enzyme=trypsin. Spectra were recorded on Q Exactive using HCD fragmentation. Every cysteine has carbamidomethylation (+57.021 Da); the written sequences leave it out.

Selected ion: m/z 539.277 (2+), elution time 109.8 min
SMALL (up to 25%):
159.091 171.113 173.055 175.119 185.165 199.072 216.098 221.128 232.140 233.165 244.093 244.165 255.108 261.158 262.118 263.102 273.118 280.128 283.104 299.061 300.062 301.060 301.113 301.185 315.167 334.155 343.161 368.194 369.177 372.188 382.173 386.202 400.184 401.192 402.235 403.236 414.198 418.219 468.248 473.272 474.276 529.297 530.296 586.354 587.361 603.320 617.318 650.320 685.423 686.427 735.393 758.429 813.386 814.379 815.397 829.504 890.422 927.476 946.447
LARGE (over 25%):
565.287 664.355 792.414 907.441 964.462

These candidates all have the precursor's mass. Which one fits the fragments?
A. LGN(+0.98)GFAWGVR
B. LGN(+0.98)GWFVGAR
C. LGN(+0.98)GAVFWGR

It's C: LGN(+0.98)GAVFWGR. Matches among the b and y ions: 8 for A, 8 for B and 12 for C.

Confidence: 99%
Fragment matches:
159.091  imm W
171.113  b2
173.055  internal GN(+0.98)
175.119  y1
232.140  y2
244.093  internal N(+0.98)GA
301.113  internal GN(+0.98)GA
315.167  a4
334.155  internal FW
343.161  b4
386.202  a5
401.192  y3-NH3
414.198  b5
418.219  y3
565.287  y4
664.355  y5
735.393  y6
792.414  y7
890.422  y8-NH3
907.441  y8
964.462  y9